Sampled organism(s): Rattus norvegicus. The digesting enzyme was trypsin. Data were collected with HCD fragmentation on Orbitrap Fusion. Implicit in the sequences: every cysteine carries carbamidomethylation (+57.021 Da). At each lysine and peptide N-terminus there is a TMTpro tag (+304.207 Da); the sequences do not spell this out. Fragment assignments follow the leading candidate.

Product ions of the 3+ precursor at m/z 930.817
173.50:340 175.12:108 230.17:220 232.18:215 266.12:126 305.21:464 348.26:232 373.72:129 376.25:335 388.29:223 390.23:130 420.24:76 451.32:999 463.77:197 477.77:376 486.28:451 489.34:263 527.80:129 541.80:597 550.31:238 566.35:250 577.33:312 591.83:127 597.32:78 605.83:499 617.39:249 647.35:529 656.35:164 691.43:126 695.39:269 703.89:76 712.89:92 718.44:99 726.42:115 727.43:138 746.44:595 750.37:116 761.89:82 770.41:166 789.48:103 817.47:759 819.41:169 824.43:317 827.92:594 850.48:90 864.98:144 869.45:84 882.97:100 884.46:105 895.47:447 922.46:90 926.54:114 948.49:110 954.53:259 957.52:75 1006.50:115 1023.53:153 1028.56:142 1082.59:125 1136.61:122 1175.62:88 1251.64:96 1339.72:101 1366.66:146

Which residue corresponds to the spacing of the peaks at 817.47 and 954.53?
The gap comes to 137.06. The residue that fits is histidine (H), residue mass 137.06.

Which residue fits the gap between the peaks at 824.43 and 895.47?
That is a gap of 71.04, so it matches alanine (A) (residue mass 71.04).

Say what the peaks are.
y1 = 451.32 | b5 = 817.47 | b7^2 = 541.80 | b4 = 746.44 | b12^2 = 827.92 | b9-H2O^2 = 647.35 | b8^2 = 605.83 | whole tag = 305.21 | y5 = 895.47 | b6^2 = 477.77 | b1 = 376.25 | y4 = 824.43 | y3 = 695.39 | b2 = 489.34 | b6 = 954.53 | y2 = 566.35 | b3 = 617.39 | a1 = 348.26 | b12-NH3^2 = 819.41 | b11^2 = 770.41 | b9^2 = 656.35 | y6 = 1023.53 | y9 = 1366.66 | internal HQ = 266.12 | b7 = 1082.59 | y7 = 1136.61 | y6-NH3 = 1006.50 | a6 = 926.54 | b14^2 = 948.49 | b13^2 = 884.46 | a5 = 789.48 | a4 = 718.44 | y8 = 1251.64 | b10^2 = 712.89 | b11-NH3^2 = 761.89 | b8-NH3^2 = 597.32 | b10-H2O^2 = 703.89

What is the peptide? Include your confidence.
ALQEAHQQTLDDLQAEEDK (99%)

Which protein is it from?
Myosin-3 (Myh3, P12847), residues 999 to 1017; number of other genes with the same peptide: 5.